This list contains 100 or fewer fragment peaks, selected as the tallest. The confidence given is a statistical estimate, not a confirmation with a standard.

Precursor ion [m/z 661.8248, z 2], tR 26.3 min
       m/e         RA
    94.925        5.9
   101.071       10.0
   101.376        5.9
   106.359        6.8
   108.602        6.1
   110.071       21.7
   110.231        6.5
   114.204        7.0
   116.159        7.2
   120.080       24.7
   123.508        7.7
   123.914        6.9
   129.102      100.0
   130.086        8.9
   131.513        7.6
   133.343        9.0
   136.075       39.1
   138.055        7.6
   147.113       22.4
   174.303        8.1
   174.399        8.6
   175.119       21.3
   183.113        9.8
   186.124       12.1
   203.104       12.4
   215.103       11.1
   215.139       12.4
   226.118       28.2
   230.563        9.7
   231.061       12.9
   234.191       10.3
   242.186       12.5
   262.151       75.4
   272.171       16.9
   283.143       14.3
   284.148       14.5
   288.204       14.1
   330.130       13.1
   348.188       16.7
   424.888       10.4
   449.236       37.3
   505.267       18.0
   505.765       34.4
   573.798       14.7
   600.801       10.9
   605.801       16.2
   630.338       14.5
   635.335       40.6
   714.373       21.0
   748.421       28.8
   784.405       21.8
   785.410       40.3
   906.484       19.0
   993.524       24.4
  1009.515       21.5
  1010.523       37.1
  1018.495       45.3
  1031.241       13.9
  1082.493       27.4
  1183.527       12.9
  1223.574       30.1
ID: VDDSGTISVTSNK
Assignment confidence: 99%
Modified residues: none | Calculated mass: 1321.6361 Da | Precursor error: -0.8 ppm | Explained intensity: 30% | Cleavages seen: 9 of 12 | Observed mass: 1321.635 Da | Order not shown by the fragments: G5-T6, S8-V9, S11-N12
Annotated peaks:
147.11	y1
348.19	y3
449.24	y4
635.34	y6
748.42	y7
906.48	y9
993.52	y10
1223.57	y12
215.10	b2
330.13	b3
129.10	y1-H2O
130.09	y1-NH3

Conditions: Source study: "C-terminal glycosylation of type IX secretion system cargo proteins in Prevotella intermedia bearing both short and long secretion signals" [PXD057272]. The sample is from Prevotella intermedia ATCC 25611 = DSM 20706. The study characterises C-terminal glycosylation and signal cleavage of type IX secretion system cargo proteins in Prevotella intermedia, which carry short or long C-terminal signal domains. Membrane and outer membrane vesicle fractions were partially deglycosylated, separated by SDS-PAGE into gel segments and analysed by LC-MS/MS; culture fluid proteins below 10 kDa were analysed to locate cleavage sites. Sample conditions: strain: ATCC 25611; medium: brain-heart infusion and tryptic soy broth with hemin, vitamin K and cysteine; time: 24 h growth. Protein digestion was performed with trypsin. MS/MS acquired on Orbitrap Fusion Lumos.